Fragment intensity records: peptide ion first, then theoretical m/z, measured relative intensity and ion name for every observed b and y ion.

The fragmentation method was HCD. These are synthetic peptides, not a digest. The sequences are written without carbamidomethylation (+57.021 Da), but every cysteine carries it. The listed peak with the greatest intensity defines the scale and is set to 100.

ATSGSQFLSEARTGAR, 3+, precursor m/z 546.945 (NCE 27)
[173.09,16] b2
[316.19,3] y6^2+
[424.22,6] y8^2+
[480.76,8] y9^2+
[554.30,20] y10^2+
[618.33,11] y11^2+
[661.84,13] y12^2+
[690.35,32] y13^2+
[733.87,100] y14^2+
[784.39,4] y15^2+

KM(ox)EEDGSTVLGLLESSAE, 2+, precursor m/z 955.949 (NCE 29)
[148.06,42] y1
[219.10,72] y2
[276.14,7] b2
[306.13,30] y3
[393.16,63] y4
[405.18,8] b3
[497.21,12] b9^2+
[522.20,41] y5
[534.22,13] b4
[553.76,17] b10^2+
[582.27,98] b11^2+
[635.29,54] y6
[638.81,100] b12^2+
[649.25,20] b5
[695.35,45] b13^2+
[706.27,8] b6
[748.37,8] y7
[759.87,28] b14^2+
[793.30,15] b7
[803.39,9] b15^2+
[805.39,22] y8
[894.35,23] b8
[918.48,29] y9
[993.42,80] b9
[1106.50,82] b10
[1163.52,68] b11
[1276.61,79] b12
[1389.69,22] b13
[1518.74,6] b14

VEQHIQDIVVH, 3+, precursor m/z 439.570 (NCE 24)
[156.08,42] y1
[229.12,24] b2
[255.15,14] y2
[304.16,2] b5^2+
[354.21,11] y3
[355.70,2] y6^2+
[357.18,2] b3
[368.19,4] b6^2+
[412.24,2] y7^2+
[425.71,5] b7^2+
[467.30,6] y4
[480.77,20] y8^2+
[482.25,2] b8^2+
[494.24,7] b4
[544.80,40] y9^2+
[582.32,14] y5
[607.32,4] b5
[609.32,100] y10^2+
[710.38,11] y6
[735.38,2] b6
[823.47,7] y7
[850.41,4] b7
[960.53,3] y8
[963.49,6] b8
[1062.56,7] b9

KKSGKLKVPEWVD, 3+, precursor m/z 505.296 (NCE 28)
[129.10,7] b2^2+
[134.04,14] y1
[233.11,14] y2
[257.20,3] b2
[435.30,3] b8^2+
[548.35,15] b10^2+
[641.39,100] b11^2+
[645.29,1] y5
[690.92,19] b12^2+
[693.39,2] y12^2+
[869.59,1] b8

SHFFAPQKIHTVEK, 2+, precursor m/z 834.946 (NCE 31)
[147.11,7] y1
[225.10,100] b2
[276.16,6] y2
[372.17,84] b3
[375.22,8] y3
[476.27,11] y4
[519.24,28] b4
[540.31,7] y9^2+
[590.27,44] b5
[613.33,25] y5
[647.84,4] b11^2+
[697.37,8] b12^2+
[722.90,18] y12^2+
[726.41,5] y6
[761.89,12] b13^2+
[791.43,10] y13^2+
[854.51,3] y7
[943.48,5] b8
[982.57,3] y8
[1056.56,5] b9
[1079.62,72] y9
[1150.66,29] y10
[1193.62,4] b10
[1297.73,30] y11
[1393.74,3] b12
[1444.79,28] y12

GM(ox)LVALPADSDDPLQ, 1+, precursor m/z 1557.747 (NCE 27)
[318.15,2] b3
[357.21,8] y3
[417.22,2] b4
[472.24,3] y4
[488.25,5] b5
[601.34,20] b6
[674.30,2] y6
[698.39,2] b7
[769.43,4] b8
[789.33,3] y7
[884.45,3] b9
[957.42,100] y9
[971.49,2] b10
[1070.50,17] y10
[1086.51,2] b11
[1141.54,9] y11
[1201.54,10] b12
[1240.61,2] y12
[1298.59,1] b13
[1353.69,2] y13
[1411.68,6] b14